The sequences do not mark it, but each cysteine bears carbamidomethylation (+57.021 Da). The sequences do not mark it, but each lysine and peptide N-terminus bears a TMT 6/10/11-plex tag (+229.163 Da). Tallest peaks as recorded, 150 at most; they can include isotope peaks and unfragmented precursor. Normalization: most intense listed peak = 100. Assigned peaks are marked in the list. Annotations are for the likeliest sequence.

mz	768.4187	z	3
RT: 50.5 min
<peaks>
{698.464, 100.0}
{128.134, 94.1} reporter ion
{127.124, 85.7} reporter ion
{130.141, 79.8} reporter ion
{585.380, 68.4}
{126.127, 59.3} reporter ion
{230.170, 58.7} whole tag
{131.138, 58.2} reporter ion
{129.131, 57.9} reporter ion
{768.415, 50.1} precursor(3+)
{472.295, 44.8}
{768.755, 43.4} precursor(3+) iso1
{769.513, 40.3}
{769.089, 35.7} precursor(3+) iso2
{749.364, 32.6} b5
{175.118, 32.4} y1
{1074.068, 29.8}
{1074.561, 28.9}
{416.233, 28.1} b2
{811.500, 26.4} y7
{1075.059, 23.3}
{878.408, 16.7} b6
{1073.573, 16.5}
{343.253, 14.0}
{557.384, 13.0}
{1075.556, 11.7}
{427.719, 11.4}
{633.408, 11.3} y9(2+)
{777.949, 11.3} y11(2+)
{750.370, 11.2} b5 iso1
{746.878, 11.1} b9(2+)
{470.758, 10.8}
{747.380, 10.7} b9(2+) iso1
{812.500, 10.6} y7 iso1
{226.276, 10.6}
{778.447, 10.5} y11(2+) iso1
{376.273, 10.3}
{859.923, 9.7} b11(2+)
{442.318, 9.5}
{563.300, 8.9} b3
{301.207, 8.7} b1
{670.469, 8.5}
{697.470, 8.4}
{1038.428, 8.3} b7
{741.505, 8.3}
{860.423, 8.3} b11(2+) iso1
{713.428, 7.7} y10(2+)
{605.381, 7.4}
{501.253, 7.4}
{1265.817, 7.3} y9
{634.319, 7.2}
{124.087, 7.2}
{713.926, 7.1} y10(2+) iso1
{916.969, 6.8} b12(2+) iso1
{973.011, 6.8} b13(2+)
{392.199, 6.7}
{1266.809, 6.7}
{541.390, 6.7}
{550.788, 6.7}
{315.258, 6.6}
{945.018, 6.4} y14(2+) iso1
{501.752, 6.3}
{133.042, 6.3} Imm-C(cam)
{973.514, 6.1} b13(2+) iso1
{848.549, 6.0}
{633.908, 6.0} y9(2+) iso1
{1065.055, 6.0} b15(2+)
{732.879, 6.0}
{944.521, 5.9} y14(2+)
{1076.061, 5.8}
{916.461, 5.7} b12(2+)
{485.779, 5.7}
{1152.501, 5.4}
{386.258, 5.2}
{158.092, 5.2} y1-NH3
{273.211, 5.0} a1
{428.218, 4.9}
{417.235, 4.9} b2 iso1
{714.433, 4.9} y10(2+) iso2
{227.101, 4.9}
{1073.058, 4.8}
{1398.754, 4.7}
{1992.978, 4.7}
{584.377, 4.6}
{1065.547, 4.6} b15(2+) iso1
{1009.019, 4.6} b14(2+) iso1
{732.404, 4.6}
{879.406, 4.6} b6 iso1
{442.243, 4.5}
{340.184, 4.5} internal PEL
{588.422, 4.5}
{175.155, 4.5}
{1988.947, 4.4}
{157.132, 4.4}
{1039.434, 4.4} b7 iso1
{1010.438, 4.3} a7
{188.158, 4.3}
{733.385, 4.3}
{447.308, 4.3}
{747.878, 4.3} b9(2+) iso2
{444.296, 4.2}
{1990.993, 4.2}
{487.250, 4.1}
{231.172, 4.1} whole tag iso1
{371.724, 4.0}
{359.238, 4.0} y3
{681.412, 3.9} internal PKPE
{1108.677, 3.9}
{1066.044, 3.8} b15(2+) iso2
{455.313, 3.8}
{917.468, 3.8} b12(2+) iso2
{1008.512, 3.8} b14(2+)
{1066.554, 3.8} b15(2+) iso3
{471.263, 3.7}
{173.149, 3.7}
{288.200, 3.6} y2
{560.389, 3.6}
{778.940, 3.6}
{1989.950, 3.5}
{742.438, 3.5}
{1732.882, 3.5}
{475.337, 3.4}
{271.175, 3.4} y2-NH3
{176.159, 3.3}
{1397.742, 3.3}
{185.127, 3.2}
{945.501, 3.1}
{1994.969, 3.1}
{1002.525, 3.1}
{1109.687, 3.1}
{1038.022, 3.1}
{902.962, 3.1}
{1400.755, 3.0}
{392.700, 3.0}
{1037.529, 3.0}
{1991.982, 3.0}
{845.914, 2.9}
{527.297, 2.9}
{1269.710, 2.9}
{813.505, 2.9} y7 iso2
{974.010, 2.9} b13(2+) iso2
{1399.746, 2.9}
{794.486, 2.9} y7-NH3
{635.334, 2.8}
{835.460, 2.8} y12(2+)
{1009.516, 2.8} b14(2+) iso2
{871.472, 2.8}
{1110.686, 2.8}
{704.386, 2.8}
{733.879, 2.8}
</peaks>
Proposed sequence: ADFADECPKPELLAIR
Posterior probability: 99%
Elemental formula: C97[13C]8H169N23[15N]2O30S | Calculated monoisotopic mass: 2302.2397 Da | Matched intensity: 58% | Bond coverage: 13 of 15 | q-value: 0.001 | Taxon: Homo sapiens | Precursor neutral mass: 2302.234 Da | Cleavage: one end was not made by the enzyme

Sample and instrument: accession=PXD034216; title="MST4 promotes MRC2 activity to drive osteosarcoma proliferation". Sample: Homo sapiens. Sample details: strain: SaOS-2; material: osteosarcoma cells; tmt mix: MST4 overexpression and empty vector control, three replicates each. Protein cleavage by trypsin. How were the spectra acquired? On Orbitrap Fusion, using HCD.